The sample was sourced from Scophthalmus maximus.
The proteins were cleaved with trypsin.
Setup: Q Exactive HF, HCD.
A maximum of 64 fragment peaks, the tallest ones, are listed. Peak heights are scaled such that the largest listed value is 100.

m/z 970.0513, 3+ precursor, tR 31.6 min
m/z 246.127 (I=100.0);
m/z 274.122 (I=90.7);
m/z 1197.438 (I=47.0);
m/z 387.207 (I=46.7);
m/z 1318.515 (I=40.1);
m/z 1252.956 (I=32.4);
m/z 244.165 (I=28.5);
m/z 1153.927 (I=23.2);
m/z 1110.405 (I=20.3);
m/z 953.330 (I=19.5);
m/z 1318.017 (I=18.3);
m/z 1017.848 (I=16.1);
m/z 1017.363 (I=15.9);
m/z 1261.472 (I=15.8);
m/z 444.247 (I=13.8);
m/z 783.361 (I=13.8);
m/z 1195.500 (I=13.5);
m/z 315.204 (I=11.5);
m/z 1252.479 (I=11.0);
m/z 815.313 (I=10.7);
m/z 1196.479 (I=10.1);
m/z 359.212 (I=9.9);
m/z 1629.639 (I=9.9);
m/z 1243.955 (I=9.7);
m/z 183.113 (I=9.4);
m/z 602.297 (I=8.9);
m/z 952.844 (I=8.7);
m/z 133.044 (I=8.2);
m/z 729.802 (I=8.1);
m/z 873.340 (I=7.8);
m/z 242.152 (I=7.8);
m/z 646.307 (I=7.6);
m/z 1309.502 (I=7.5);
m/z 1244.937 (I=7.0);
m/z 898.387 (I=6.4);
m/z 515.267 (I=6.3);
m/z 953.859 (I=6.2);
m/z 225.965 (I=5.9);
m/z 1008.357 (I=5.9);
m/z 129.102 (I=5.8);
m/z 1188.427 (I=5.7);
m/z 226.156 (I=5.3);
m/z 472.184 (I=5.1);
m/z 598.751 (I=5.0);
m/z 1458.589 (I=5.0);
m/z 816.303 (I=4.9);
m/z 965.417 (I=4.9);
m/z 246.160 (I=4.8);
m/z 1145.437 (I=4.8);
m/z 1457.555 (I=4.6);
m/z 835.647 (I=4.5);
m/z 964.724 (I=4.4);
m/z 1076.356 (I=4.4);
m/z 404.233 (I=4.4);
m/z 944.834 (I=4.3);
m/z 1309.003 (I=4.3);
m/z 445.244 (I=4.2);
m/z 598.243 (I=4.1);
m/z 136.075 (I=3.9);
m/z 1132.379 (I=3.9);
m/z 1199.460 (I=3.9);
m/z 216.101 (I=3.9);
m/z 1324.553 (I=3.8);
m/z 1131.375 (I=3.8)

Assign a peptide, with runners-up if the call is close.
C(+57.02)LIQSSWEC(+57.02)DGDFDC(+57.02)HDHSDEAPK
Reliability: 0.99

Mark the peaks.
y2 (244.165), y3 (315.204), y4 (444.247), y6 (646.307), y7 (783.361), y8 (898.387), y10 (1195.500), y10(2+) (598.243), y12 (1457.555), y14 (1629.639), y14(2+) (815.313), y16(2+) (952.844), y17(2+) (1017.363), y18(2+) (1110.405), y19(2+) (1153.927), y20(2+) (1197.438), y21(2+) (1261.472), y22(2+) (1318.017), b2 (274.122), b3 (387.207), b4 (515.267), b5 (602.297), y1-18 (129.102), y2-18 (226.156), y17-18(2+) (1008.357), y20-18(2+) (1188.427), y21-18(2+) (1252.479), y21-17(2+) (1252.956), y22-18(2+) (1309.003), y22-17(2+) (1309.502), b11-18 (1318.515), a1 (133.044), a2 (246.127), a3 (359.212), int. IQ (242.152)

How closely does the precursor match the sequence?
Using the theoretical m/z of 970.0463, one obtains an error of +5.2 ppm.

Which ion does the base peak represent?
At m/z 246.127 the ion is a2, which denotes the first 2 residues (CL), charge 1+, minus CO.

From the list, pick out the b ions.
b2, b3, b4 and b5.